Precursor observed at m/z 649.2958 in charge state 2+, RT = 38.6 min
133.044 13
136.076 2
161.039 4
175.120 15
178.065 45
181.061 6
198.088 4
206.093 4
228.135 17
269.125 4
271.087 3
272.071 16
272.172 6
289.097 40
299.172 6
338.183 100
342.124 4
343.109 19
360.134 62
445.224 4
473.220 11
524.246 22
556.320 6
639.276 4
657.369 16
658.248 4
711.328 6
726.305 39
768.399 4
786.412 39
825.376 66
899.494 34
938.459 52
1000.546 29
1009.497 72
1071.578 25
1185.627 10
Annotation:
- 175.12: y1
- 338.18: y2
- 524.25: y4
- 639.28: y5
- 726.31: y6
- 825.38: y7
- 938.46: y8
- 1009.50: y9
- 289.10: b2
- 360.13: b3
- 473.22: b4
- 271.09: b2-18
- 272.07: b2-17
- 342.12: b3-18
- 343.11: b3-17
- 133.04: a1
- 445.22: a4
- 136.08: imm. Y
What it could be: {"C(cam)QALVSDADYR": "99%"}
Modified residues: carbamidomethylation on C1; Elemental formula: C53H84N16O20S; Calculated monoisotopic mass: 1296.5769 Da; Share of listed intensity explained: 67%; Protein: Nebulin (Neb, A0A571BF58)

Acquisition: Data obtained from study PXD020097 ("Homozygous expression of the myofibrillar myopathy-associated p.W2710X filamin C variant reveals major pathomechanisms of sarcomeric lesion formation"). Derived from Mus musculus. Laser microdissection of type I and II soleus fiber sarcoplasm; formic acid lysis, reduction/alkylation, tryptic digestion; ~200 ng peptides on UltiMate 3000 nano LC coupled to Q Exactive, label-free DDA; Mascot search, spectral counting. Recorded for this sample: material: soleus muscle fiber sarcoplasm, laser-microdissected; extract: tryptic digest. Enzyme used for proteolysis: trypsin. Acquisition was done on Q Exactive.